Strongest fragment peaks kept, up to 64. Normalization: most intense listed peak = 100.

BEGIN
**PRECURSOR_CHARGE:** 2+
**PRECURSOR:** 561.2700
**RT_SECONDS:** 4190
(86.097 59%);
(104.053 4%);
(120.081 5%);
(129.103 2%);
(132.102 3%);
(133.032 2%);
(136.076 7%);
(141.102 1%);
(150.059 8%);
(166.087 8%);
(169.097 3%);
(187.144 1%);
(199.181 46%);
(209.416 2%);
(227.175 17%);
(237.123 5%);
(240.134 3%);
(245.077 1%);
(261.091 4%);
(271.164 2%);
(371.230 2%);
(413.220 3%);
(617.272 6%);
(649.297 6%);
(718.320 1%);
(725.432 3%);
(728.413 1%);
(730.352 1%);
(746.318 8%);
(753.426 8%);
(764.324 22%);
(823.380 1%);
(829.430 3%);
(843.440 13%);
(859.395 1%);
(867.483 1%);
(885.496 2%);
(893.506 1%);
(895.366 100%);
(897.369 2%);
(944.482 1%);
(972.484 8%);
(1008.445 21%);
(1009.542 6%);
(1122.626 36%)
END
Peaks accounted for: 86.097 [immonium L/I], 104.053 [immonium M], 150.059 [y1], 199.181 [a2], 227.175 [b2], 245.077 [int(DE)], 261.091 [y2-H2O], 413.220 [b7-H2O++], 649.297 [y5], 728.413 [b6], 746.318 [y6-H2O], 764.324 [y6], 843.440 [b7], 895.366 [y7], 944.482 [a8], 972.484 [b8], 1008.445 [y8]
Leading candidate: LLMDRVDEM, 99%
Modifications: none; Molecular formula: C46H80N12O16S2; Calculated mass: 1120.5257 Da; Matched intensity: 73%; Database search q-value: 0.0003; Protein: Eukaryotic translation initiation factor 3 subunit H (EIF3H, O15372); Taxon: Homo sapiens

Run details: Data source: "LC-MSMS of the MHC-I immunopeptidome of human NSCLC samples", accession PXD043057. In terms of species, the sample is from Homo sapiens. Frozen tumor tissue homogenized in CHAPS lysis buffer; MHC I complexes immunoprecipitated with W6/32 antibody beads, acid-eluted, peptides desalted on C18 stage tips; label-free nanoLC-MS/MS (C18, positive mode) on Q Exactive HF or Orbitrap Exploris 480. Conditions of this sample: material: lung tumor tissue; clinical group: non-small cell lung carcinoma; extract: MHC class I immunoprecipitation (W6/32), eluted peptides. Enzyme: none (no digestion step).